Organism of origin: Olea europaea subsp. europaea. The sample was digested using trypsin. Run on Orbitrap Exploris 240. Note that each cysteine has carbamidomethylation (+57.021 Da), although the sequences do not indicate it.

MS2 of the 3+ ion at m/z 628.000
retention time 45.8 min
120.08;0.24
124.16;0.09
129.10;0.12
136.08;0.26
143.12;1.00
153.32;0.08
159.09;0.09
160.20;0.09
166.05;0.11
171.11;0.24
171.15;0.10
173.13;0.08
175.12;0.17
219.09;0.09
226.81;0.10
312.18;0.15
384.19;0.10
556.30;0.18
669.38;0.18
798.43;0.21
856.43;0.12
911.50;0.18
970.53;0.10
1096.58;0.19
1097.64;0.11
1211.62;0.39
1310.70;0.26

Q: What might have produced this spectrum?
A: AVGGSSLVDGQIELMLHR
Confidence: 99%

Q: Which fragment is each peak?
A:
143.12	a2
171.11	b2
175.12	y1
312.18	y2
556.30	y4
669.38	y5
798.43	y6
856.43	y16++
911.50	y7
1096.58	y9
1211.62	y10
1310.70	y11

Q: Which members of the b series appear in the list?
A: b2.

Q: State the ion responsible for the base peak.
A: m/z: 143.12 | Ion: a2 | Description: the first 2 residues (AV), charge 1+, minus CO